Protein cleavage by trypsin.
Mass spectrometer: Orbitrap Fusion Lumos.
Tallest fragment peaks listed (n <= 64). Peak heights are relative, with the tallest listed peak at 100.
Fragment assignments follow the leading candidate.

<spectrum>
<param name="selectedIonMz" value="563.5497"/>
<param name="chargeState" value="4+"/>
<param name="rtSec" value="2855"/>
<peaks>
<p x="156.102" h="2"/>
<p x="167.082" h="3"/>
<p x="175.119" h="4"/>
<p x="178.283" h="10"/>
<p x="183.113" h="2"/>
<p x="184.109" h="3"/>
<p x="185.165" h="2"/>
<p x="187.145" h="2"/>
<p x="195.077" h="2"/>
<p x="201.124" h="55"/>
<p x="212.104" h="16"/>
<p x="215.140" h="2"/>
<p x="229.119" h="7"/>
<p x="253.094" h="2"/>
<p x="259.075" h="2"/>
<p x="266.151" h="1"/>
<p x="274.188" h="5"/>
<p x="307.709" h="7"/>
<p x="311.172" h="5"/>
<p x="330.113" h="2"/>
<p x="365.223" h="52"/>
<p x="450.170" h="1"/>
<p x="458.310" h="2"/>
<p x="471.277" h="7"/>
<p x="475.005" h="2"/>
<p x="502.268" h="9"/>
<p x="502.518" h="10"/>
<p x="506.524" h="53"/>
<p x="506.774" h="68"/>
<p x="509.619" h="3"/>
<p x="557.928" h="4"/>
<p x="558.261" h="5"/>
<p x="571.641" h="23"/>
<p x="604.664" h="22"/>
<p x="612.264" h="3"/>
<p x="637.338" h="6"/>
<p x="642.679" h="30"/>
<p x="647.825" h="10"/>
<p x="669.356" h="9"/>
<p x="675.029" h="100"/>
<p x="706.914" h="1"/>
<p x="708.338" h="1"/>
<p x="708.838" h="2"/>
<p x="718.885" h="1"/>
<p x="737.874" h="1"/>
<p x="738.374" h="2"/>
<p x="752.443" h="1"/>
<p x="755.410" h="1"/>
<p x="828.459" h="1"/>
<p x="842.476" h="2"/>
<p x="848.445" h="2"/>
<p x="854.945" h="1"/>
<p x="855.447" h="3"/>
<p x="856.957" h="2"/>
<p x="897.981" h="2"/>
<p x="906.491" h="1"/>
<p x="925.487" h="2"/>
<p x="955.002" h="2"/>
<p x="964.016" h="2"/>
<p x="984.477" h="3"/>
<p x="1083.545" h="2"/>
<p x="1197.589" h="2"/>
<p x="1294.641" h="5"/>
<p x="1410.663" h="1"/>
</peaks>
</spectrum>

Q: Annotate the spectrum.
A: 175.119: y1; 458.310: y4; 307.709: y5^2+; 365.223: y6^2+; 471.277: y12^3+; 509.619: y13^3+; 856.957: y15^2+; 571.641: y15^3+; 906.491: y16^2+; 604.664: y16^3+; 642.679: y17^3+; 675.029: y18^3+; 506.524: y18^4+; 229.119: b2; 1294.641: b12; 647.825: b12^2+; 755.410: y13-NH3^2+; 848.445: y15-NH3^2+; 897.981: y16-NH3^2+; 955.002: y17-NH3^2+; 201.124: a2; 184.109: int(PN-CO); 212.104: int(PN); 311.172: int(PNV); 612.264: int(PNVGED); 506.774: y18^4+ iso1

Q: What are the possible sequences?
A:
* DIPNVGEDALRNLDDRGIIR - 99%